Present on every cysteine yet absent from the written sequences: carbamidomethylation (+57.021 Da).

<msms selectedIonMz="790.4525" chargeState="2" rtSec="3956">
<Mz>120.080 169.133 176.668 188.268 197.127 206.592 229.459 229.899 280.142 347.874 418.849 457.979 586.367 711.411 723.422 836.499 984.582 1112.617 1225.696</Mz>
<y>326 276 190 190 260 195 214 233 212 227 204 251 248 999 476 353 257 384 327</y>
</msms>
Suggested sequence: ASPVLEFLHALVQR, probability 0.90
Theoretical neutral mass: 1578.8882 Da
Bonds covered: 6 of 13
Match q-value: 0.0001
Taxon: Toxoplasma gondii
What each peak is: 586.367 (y(5)), 723.422 (y(6)), 836.499 (y(7)), 1112.617 (y(9)), 1225.696 (y(10)), 711.411 (y(12) 2+), 169.133 (internal PV-CO), 197.127 (internal PV), 120.080 (immonium F)

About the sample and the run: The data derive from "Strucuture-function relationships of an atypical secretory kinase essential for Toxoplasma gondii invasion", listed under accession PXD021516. Origin (species): Toxoplasma gondii GT1. The digesting enzyme was trypsin. MS used: Q Exactive Plus.